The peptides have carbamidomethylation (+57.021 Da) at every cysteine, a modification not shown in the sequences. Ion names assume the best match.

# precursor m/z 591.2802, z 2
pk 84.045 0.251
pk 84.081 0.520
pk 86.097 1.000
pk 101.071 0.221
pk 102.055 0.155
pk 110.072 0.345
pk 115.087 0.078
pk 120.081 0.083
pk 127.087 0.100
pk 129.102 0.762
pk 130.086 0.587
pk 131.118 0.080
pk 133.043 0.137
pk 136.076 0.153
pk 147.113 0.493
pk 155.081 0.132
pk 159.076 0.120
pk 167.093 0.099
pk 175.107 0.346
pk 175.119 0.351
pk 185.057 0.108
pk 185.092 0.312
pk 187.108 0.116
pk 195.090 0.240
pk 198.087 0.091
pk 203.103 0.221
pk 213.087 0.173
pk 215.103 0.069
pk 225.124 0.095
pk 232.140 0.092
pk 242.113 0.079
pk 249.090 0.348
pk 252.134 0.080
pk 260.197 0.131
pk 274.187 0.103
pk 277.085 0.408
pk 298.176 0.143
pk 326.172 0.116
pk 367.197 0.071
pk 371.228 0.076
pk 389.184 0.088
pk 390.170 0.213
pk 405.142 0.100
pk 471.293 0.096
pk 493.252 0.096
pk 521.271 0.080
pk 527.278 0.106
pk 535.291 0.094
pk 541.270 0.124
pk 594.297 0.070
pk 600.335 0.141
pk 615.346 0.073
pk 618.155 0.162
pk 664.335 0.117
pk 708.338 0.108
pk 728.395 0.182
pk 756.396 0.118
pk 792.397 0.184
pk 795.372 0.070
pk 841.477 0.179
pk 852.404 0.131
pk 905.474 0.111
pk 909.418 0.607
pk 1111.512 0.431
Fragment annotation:
y1: 147.113
y2: 260.197
y4: 535.291
y5: 664.335
y6: 792.397
y7: 905.474
b2: 277.085
b3: 390.170
y1-H2O: 129.102
y1-NH3: 130.086
y3-NH3: 371.228
y4-CH4SO: 471.293
y5-CH4SO: 600.335
y6-CH4SO: 728.395
y7-CH4SO: 841.477
b2-CH4SO: 213.087
b3-CH4SO: 326.172
a2: 249.090
internal M[Oxidation]QL: 389.184
internal QEM[Oxidation]: 405.142
E-H2O immonium: 84.045
K-NH3 immonium: 84.081
L/I immonium: 86.097
Q immonium: 101.071
E immonium: 102.055
Proposed peptide: M[Oxidation]EIQEM[Oxidation]QLK (confidence 50%); alternatively M[Oxidation]ELQEM[Oxidation]QLK (confidence 50%)

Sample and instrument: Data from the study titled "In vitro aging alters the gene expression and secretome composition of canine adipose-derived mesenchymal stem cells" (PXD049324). Organism(s): Canis lupus familiaris. Experimental condition: strain: adipose-derived mesenchymal stem cells; material: secretome (conditioned culture medium); health: healthy donor; medium: serum-free DMEM low glucose, 48 h; extract: TCA/deoxycholate protein precipitation, trypsin digest. The digesting enzyme was trypsin. Mass spectrometer: Q Exactive Plus.